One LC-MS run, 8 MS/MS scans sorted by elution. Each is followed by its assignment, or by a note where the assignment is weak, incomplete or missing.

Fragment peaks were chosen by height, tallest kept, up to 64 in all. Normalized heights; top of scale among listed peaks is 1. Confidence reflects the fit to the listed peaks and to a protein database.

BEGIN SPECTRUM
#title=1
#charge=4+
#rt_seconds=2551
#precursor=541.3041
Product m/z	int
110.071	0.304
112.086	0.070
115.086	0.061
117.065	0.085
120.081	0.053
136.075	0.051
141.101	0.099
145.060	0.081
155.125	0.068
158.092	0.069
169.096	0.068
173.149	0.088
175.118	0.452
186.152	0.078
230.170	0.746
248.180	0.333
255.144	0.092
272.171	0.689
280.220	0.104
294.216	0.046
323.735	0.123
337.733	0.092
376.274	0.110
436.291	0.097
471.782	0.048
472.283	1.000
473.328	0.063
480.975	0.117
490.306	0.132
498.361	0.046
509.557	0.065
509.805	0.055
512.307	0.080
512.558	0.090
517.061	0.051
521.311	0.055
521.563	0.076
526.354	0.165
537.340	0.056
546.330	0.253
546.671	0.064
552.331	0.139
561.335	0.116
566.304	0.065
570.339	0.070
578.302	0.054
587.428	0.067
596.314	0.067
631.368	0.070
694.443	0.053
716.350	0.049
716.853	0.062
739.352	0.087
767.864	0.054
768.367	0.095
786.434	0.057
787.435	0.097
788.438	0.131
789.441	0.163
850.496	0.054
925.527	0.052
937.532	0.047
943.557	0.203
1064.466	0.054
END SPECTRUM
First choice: [TMT6plex]-K[TMT6plex]SPGDPAK[TMT6plex]PASS[Phospho]PR (confidence 0.90) / [TMT6plex]-K[TMT6plex]SPGDPAK[TMT6plex]PAS[Phospho]SPR (confidence 0.10)
The doubt is over which residue is modified.
Share of listed intensity explained: 50%
Bonds covered: 6 of 13
Stretches of unproven order: P3-D5, P6-K8, P9-S12
Annotated peaks, assuming the first:
y1: 175.118
y2: 272.171
b1: 587.428
b1++: 294.216
b2++: 337.733
b5: 943.557
b5++: 472.283
b8+++: 490.306
y1-NH3: 158.092
y2-NH3: 255.144
y6-H3PO4: 596.314
y9-H3PO4++: 561.335
int PA-CO: 141.101
int PA: 169.096
int PAK[TMT6plex]: 526.354
int PAK[TMT6plex]PA: 694.443
imm R-NH3: 112.086
whole tag: 230.170

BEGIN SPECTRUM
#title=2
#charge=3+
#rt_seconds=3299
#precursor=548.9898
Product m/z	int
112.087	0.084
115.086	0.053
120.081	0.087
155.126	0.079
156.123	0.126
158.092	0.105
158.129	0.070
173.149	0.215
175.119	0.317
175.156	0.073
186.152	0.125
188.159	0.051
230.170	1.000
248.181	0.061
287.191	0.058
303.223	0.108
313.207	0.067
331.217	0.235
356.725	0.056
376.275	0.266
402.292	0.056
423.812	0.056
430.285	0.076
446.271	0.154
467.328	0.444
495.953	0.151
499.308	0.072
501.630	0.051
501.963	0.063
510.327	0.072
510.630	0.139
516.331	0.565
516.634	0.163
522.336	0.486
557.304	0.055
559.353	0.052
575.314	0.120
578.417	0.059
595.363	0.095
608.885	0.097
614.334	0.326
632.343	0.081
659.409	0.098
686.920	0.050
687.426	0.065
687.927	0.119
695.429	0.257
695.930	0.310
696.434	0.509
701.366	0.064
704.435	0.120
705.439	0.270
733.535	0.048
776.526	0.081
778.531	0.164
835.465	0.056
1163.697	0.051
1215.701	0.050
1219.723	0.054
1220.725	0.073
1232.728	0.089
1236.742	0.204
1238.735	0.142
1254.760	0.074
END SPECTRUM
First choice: [TMT6plex]-TVS[Phospho]DSIK[TMT6plex]K[TMT6plex] (confidence 0.85) / [TMT6plex]-TVSDS[Phospho]IK[TMT6plex]K[TMT6plex] (confidence 0.15)
The doubt is over which residue is modified.
Share of listed intensity explained: 36%
Bonds covered: 6 of 7
Stretches of unproven order: S3-D4
Annotated peaks, assuming the first:
y1: 376.275
y2: 733.535
y3++: 423.812
y4++: 467.328
b1: 331.217
b2: 430.285
y6-H3PO4++: 559.353
y7-H3PO4++: 608.885
b3-H3PO4: 499.308
b4-H3PO4: 614.334
b5-H3PO4: 701.366
a1: 303.223
a2: 402.292
precursor-H3PO4+++: 516.331
whole tag: 230.170

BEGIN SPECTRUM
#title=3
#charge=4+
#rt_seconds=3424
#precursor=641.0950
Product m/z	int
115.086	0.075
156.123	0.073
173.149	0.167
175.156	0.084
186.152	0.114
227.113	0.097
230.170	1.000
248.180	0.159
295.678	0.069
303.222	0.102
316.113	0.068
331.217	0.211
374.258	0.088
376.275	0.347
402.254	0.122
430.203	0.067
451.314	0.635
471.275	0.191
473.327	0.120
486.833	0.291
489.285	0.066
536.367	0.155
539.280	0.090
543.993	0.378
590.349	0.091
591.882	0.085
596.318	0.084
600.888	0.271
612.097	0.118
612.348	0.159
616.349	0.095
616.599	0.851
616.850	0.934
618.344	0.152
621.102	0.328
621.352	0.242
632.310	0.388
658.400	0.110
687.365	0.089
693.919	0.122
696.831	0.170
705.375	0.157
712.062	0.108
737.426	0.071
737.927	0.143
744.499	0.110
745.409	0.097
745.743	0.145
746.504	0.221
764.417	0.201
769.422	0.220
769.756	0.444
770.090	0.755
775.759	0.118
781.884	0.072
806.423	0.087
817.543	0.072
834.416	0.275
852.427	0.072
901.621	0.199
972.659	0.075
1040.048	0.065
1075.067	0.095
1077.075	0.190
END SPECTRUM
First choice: [TMT6plex]-TASFSES[Phospho]RADEVAPAK[TMT6plex]K[TMT6plex] (confidence 0.60) / [TMT6plex]-TASFS[Phospho]ESRADEVAPAK[TMT6plex]K[TMT6plex] (confidence 0.35) / [TMT6plex]-TAS[Phospho]FSESRADEVAPAK[TMT6plex]K[TMT6plex] (confidence 0.05)
The doubt is over which residue is modified.
Annotated peaks, assuming the first:
y1: 376.275
y4: 901.621
y4++: 451.314
y5: 972.659
y5++: 486.833
y6++: 536.367
y7++: 600.888
y8++: 658.400
y9++: 693.919
b1: 331.217
b2: 402.254
b3: 489.285
b6: 852.427
y7-H2O++: 591.882
b3-H2O: 471.275
b4-H2O: 618.344
b5-H2O: 705.375
b6-H2O: 834.416
b8-H3PO4++: 539.280
b10-H3PO4++: 632.310
b11-H3PO4++: 696.831
b13-H3PO4++: 781.884
a1: 303.222
a2: 374.258
precursor-H3PO4++++: 616.599
int ADE: 316.113
whole tag: 230.170
precursor-H3PO4++++ isotope: 616.850

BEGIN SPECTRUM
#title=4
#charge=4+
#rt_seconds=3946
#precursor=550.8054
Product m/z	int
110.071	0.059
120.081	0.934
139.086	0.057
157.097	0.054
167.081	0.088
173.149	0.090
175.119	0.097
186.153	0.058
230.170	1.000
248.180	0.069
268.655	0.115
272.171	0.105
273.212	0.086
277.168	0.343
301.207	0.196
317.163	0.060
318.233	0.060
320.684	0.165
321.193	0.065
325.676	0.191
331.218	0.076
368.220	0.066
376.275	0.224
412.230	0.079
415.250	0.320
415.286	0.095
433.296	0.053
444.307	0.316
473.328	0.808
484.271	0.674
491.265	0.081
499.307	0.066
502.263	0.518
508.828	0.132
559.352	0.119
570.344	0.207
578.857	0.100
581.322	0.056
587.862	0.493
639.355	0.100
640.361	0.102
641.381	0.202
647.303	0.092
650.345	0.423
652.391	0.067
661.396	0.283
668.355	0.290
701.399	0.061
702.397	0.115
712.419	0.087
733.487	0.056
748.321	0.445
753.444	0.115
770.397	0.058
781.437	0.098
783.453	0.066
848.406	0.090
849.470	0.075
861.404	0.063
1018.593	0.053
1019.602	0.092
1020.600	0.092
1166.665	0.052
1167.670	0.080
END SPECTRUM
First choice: [TMT6plex]-ANS[Phospho]PSLFGTEGK[TMT6plex]PK[TMT6plex] (confidence 0.99)
Share of listed intensity explained: 65%
Bonds covered: 9 of 13
Stretches of unproven order: S3-L6, G11-K12
Annotated peaks:
y1: 376.275
y2: 473.328
y4++: 444.307
y5++: 508.828
y6++: 559.352
y7++: 587.862
y8++: 661.396
b1: 301.207
b2: 415.250
y7-H2O++: 578.857
y8-H2O++: 652.391
b3-H3PO4: 484.271
b4-H3PO4: 581.322
b5-H3PO4: 668.355
b5-H2O: 748.321
b6-H3PO4: 781.437
b6-H2O: 861.404
a1: 273.212
int GK[TMT6plex]: 415.286
int PSLFG: 502.263
int EGK[TMT6plex]P: 641.381
imm F: 120.081
whole tag: 230.170

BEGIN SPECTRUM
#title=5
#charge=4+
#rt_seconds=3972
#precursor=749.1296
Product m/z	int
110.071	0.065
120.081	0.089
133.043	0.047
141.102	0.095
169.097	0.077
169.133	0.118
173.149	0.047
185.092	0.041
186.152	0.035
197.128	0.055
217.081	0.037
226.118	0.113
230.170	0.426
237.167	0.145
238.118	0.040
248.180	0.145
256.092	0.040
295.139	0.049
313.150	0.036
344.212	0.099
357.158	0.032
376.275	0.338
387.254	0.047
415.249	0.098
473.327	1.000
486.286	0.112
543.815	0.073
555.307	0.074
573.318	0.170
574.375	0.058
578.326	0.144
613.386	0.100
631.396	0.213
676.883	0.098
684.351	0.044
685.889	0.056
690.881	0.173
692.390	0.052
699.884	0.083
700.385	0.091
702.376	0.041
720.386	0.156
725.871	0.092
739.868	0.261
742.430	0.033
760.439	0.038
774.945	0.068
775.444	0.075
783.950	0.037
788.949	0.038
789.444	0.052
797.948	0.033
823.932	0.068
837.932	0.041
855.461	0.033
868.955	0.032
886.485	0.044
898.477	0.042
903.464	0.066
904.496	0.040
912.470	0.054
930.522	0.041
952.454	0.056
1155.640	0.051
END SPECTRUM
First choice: [TMT6plex]-NAASFPLRS[Phospho]PQPVC[Carbamidomethyl]SPAGSEGTPK[TMT6plex] (confidence 0.99)
Share of listed intensity explained: 79%
Bonds covered: 15 of 23
Stretches of unproven order: P6-L7, S9-Q11, P12-V13, C14-A17, G18-S19
Annotated peaks:
y1: 376.275
y2: 473.327
y2++: 237.167
y3: 574.375
y4: 631.396
y5: 760.439
y7: 904.496
b1: 344.212
b2: 415.249
b3: 486.286
b4: 573.318
b5: 720.386
b7: 930.522
b8++: 543.815
b11++: 739.868
b13++: 837.932
y4-H2O: 613.386
y5-H2O: 742.430
y7-H2O: 886.485
b4-H2O: 555.307
b5-H2O: 702.376
b9-H3PO4: 1155.640
b9-H3PO4++: 578.326
b11-H3PO4++: 690.881
b13-H3PO4++: 788.949
b14-H3PO4++: 868.955
b15-H3PO4++: 912.470
b15-H2O++: 952.454
a2: 387.254
a5: 692.390
int PA-CO: 141.102
int PA: 169.097
int PV-CO: 169.133
int SP: 185.092
int PV: 197.128
int SE: 217.081
int PQ: 226.118
int SPAG: 313.150
int PVC[Carbamidomethyl]: 357.158
imm F: 120.081
imm C(cam): 133.043
whole tag: 230.170
b13-H3PO4++ isotope: 789.444

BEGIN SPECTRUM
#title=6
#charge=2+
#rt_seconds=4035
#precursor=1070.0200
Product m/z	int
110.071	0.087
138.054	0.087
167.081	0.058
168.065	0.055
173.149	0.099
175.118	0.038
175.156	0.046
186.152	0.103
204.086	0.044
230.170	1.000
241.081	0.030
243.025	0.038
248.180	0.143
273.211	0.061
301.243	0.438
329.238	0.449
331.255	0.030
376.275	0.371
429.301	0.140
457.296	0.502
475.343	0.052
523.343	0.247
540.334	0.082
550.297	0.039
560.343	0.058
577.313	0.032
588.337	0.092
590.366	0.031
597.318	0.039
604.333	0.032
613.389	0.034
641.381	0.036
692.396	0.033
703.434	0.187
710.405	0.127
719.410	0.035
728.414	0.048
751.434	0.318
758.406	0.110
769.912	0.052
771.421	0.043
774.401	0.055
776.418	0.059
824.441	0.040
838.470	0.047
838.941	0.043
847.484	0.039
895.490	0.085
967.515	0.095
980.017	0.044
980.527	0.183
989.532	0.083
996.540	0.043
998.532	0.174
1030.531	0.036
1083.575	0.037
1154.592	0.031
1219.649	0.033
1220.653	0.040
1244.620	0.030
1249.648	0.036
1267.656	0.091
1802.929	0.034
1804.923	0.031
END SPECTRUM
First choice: [TMT6plex]-VQM[Oxidation]TS[Phospho]PSSTGSPMFK[TMT6plex] (confidence 0.70) / [TMT6plex]-VQM[Oxidation]T[Phospho]SPSSTGSPMFK[TMT6plex] (confidence 0.30)
The doubt is over which residue is modified.
Annotated peaks, assuming the first:
y1: 376.275
y2: 523.343
y4: 751.434
y5: 838.470
y6: 895.490
y7: 996.540
y8: 1083.575
y10: 1267.656
b1: 329.238
b2: 457.296
b3: 604.333
y10-H2O: 1249.648
b3-CH4SO: 540.334
b4-CH4SO: 641.381
b5-H3PO4: 774.401
a1: 301.243
a2: 429.301
whole tag: 230.170

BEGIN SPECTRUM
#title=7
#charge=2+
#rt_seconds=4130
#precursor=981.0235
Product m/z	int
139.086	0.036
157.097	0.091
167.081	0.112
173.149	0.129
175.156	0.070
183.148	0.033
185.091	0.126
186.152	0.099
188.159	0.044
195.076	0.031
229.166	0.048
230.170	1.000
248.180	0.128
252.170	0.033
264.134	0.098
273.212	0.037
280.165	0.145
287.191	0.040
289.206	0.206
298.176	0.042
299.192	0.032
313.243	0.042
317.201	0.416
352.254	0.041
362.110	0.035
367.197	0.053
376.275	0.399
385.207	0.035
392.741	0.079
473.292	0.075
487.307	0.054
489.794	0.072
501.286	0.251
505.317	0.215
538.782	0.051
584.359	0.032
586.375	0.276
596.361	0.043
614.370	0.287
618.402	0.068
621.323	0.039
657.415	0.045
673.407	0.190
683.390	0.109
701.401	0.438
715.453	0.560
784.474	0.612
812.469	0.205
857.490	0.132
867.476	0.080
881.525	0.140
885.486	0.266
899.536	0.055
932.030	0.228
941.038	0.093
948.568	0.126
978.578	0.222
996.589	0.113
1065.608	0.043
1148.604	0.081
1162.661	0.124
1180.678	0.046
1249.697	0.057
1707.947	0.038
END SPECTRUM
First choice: [TMT6plex]-SPSLSPSPPS[Phospho]PLEK[TMT6plex] (confidence 0.99)
Share of listed intensity explained: 80%
Bonds covered: 9 of 13
Stretches of unproven order: P2-S3, P6-S7, P8-S10
Annotated peaks:
y1: 376.275
y2: 505.317
y3: 618.402
y4: 715.453
y7++: 538.782
b1: 317.201
b3: 501.286
b4: 614.370
b5: 701.401
b7: 885.486
y2-H2O: 487.307
y5-H3PO4: 784.474
y6-H3PO4: 881.525
y7-H3PO4: 978.578
y7-H3PO4++: 489.794
y8-H3PO4: 1065.608
y9-H3PO4: 1162.661
y10-H3PO4: 1249.697
b4-H2O: 596.361
b5-H2O: 683.390
b7-H2O: 867.476
b10-H3PO4: 1148.604
a1: 289.206
a3: 473.292
a4: 586.375
a5: 673.407
a7: 857.490
precursor-H3PO4++: 932.030
int PS-CO: 157.097
int PS-H2O: 167.081
int PS: 185.091
int PSL-H2O: 280.165
int PSL: 298.176
int PPS[Phospho]: 362.110
int PSLS: 385.207
whole tag: 230.170

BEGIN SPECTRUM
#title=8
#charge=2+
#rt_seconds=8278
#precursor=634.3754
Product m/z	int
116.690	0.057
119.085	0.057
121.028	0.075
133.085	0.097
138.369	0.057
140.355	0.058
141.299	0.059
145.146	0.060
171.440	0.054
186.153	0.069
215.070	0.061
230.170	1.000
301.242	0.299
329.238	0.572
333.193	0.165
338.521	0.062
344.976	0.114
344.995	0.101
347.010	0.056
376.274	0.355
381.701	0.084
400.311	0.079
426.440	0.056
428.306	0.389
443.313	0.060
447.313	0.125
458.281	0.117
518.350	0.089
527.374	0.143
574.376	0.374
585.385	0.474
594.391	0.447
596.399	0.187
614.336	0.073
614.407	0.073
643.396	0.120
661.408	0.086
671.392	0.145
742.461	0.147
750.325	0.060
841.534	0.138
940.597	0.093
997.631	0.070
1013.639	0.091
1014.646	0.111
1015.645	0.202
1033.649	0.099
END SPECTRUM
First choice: [TMT6plex]-VVVS[Phospho]PTK[TMT6plex] (confidence 0.98)
Share of listed intensity explained: 57%
Bonds covered: 5 of 6
Stretches of unproven order: P5-T6
Annotated peaks:
y1: 376.274
y3: 574.376
b1: 329.238
b2: 428.306
b3: 527.374
y4-H3PO4: 643.396
y5-H3PO4: 742.461
y6-H3PO4: 841.534
b4-H3PO4: 596.399
a1: 301.242
a2: 400.311
precursor-H3PO4++: 585.385
whole tag: 230.170

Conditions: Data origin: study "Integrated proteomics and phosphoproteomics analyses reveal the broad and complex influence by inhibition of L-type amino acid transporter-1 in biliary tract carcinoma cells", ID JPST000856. The sample derives from Homo sapiens. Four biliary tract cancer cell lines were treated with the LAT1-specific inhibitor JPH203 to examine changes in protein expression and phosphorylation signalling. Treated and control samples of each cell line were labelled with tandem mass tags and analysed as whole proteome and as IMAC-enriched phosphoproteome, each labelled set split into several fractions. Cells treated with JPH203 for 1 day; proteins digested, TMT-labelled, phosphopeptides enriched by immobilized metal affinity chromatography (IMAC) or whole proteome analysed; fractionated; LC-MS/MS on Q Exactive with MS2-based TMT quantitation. Sample conditions: strain: HuCCT1; material: biliary tract cancer cells; extract: IMAC phosphopeptide enrichment. The enzyme used for digestion was trypsin. For these measurements the instrument was Q Exactive.